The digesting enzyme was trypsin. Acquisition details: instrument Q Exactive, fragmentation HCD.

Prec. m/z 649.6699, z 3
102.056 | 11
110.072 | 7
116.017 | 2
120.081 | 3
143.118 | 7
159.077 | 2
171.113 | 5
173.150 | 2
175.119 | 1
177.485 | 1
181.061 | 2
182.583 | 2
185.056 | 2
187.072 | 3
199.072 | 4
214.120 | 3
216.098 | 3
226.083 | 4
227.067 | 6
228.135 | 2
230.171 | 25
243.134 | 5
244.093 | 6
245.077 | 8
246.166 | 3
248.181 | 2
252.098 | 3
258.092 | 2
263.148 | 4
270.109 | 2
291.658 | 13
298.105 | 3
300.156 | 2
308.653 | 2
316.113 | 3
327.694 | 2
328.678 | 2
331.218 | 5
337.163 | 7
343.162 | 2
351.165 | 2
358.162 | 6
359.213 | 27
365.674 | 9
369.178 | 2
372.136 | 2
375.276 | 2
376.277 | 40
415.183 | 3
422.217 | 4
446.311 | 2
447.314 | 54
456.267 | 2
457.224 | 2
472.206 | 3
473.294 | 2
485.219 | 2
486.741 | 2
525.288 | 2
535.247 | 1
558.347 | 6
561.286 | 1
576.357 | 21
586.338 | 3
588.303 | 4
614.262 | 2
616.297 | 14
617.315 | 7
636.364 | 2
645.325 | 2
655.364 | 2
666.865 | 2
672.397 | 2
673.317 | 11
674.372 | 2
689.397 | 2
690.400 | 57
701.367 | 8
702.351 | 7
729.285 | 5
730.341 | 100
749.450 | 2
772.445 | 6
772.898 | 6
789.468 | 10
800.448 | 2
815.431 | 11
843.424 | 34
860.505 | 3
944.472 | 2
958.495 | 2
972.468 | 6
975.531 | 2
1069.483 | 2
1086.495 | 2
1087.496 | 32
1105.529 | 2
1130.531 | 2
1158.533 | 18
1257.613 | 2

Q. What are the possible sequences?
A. [TMT6plex]-EPC[Carbamidomethyl]GGLEDAVNEAK[TMT6plex], 99%

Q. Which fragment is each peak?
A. 102.056 is immonium E; 143.118 is int. GL-CO; 159.077 is int. DA-CO; 171.113 is int. GL; 187.072 is int. DA; 214.120 is int. VN; 216.098 is int. NE-CO; 226.083 is int. NE-H2O; 227.067 is int. ED-H2O; 228.135 is int. GGL; 230.171 is cleaved tag; 243.134 is int. LE; 244.093 is int. NE; 245.077 is int. ED; 258.092 is int. PC[Carbamidomethyl]; 298.105 is int. EDA-H2O; 300.156 is int. GLE; 316.113 is int. EDA; 331.218 is a1; 343.162 is int. VNE; 358.162 is int. LED; 359.213 is b1; 372.136 is int. PC[Carbamidomethyl]GG; 376.277 is y1; 415.183 is int. GLED; 447.314 is y2; 456.267 is b2; 485.219 is int. PC[Carbamidomethyl]GGL; 558.347 is y3-H2O; 576.357 is y3; 588.303 is a3; 614.262 is int. PC[Carbamidomethyl]GGLE; 616.297 is b3; 645.325 is a4; 673.317 is b4; 690.400 is y4; 702.351 is a5; 730.341 is b5; 772.445 is y5-NH3; 789.468 is y5; 815.431 is a6; 843.424 is b6; 860.505 is y6; 944.472 is a7; 972.468 is b7; 975.531 is y7; 1069.483 is b8-H2O; 1087.496 is b8; 1130.531 is a9; 1158.533 is b9

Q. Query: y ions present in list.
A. y1, y2, y3, y4, y5, y6 and y7.

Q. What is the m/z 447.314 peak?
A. The signal at m/z 447.314 corresponds to y2, namely the last 2 residues (AK), charge 1+.

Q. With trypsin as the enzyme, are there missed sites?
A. No.

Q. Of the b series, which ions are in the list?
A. b1, b2, b3, b4, b5, b6, b7, b8 and b9.